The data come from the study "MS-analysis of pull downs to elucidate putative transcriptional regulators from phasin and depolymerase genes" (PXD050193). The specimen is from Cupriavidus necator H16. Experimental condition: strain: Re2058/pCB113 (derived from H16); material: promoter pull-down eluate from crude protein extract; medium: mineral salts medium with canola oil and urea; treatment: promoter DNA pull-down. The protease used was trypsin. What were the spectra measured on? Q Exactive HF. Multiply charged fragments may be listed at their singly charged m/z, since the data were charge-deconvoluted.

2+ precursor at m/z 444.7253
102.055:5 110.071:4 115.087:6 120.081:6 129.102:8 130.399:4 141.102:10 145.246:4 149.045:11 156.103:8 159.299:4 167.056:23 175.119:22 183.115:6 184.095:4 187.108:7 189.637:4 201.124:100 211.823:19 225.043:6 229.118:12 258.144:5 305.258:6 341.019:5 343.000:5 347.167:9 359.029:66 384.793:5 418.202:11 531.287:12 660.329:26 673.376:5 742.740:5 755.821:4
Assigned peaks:
- immonium E, 102.055
- y1, 175.119
- a2, 201.124
- b2, 229.118
- y3, 347.167
- y4, 418.202
- y5, 531.287
- y6, 660.329
Best candidate: DIELAGDR, near certain, 99%
Modified residues: none
Formula: C36H61N11O15
Calculated mass: 887.4349 Da
Error: +1.3 ppm
Matched intensity: 45%
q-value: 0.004
Measured neutral mass: 887.436 Da
Residues whose order the peaks leave open: D1-I2, G6-D7